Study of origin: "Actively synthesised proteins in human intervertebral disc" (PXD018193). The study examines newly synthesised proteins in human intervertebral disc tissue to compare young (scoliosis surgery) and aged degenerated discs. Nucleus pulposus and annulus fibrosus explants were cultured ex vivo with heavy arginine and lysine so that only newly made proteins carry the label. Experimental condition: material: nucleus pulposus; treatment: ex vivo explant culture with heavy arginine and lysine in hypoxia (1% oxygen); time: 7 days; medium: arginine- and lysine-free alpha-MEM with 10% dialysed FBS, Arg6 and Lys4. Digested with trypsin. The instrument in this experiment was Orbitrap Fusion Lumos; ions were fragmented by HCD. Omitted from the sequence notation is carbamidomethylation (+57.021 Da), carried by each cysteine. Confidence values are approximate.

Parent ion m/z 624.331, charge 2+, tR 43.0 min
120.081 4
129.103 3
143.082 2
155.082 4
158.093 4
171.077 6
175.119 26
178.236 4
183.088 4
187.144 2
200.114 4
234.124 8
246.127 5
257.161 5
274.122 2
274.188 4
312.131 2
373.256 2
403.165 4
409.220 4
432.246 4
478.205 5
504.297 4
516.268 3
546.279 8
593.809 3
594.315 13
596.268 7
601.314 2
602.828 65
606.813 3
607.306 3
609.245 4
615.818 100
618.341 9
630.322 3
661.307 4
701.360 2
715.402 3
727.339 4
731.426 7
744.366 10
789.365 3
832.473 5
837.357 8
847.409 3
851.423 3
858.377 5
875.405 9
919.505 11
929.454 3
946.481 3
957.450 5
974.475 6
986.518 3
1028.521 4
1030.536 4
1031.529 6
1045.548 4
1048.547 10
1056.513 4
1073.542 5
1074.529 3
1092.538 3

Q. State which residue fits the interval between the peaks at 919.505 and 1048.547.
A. Difference 129.042, in line with glutamate (E) (residue mass 129.043).

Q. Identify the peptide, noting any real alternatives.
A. (+43.01)-RESTLNMVVR
Confidence: good
Runners-up: -

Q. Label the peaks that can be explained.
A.
| m/z | ion |
|---|---|
| 158.093 | y1-NH3 |
| 175.119 | y1 |
| 200.114 | b1 |
| 257.161 | y2-NH3 |
| 274.188 | y2 |
| 312.131 | b2-NH3 |
| 373.256 | y3 |
| 504.297 | y4 |
| 516.268 | y9-NH3^2 |
| 601.314 | y5-NH3 |
| 615.818 | precursor-NH3^2 |
| 618.341 | y5 |
| 630.322 | b5 |
| 727.339 | b6-NH3 |
| 731.426 | y6 |
| 744.366 | b6 |
| 832.473 | y7 |
| 847.409 | a7 |
| 858.377 | b7-NH3 |
| 875.405 | b7 |
| 919.505 | y8 |
| 946.481 | a8 |
| 957.450 | b8-NH3 |
| 974.475 | b8 |
| 1030.536 | y9-H2O |
| 1031.529 | y9-NH3 |
| 1045.548 | a9 |
| 1048.547 | y9 |
| 1056.513 | b9-NH3 |
| 1073.542 | b9 |

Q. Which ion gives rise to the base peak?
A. The peak at m/z 615.818 is assigned to precursor-NH3^2, which represents the whole peptide after loss of ammonia.

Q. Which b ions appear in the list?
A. b1, b5, b6, b7, b8 and b9.

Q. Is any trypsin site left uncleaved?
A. The number of missed sites is 1: after R1.

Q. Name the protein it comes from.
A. Serine protease HTRA1 (HTRA1, Q92743), residues 454 to 463.